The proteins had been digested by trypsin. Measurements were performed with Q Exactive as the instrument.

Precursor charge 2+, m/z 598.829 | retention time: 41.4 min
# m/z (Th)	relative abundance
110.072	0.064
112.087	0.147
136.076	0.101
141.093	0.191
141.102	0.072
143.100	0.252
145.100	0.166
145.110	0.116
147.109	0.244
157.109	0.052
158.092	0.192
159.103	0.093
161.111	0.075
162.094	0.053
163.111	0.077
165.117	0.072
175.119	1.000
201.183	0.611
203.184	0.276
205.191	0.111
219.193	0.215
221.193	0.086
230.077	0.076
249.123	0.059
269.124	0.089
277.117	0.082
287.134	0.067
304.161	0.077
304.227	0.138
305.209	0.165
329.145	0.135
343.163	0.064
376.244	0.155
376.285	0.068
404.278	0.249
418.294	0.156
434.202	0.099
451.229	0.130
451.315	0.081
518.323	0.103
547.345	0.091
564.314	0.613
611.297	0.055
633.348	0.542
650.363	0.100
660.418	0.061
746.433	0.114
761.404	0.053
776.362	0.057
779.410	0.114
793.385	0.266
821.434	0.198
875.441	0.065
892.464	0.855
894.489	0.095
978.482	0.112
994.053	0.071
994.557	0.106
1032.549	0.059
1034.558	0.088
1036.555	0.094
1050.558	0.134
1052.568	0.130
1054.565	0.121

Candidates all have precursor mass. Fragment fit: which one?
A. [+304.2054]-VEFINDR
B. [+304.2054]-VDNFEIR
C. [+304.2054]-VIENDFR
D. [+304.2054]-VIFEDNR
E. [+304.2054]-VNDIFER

Answer: E, [+304.2054]-VNDIFER. Matched b and y fragment ions: 3 for A, 5 for B, 3 for C, 3 for D and 9 for E.

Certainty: almost certain
Fragment annotation: {"y1": 175.119, "y2": 304.161, "y3": 451.229, "y4": 564.314, "y6": 793.385, "b1": 404.278, "b2": 518.323, "b3": 633.348, "b4": 746.433, "y1-H2O": 157.109, "y1-NH3": 158.092, "y2-NH3": 287.134, "y3-NH3": 434.202, "y6-NH3": 776.362, "a1": 376.285, "internal NDI": 343.163, "imm(R-NH3)": 112.087}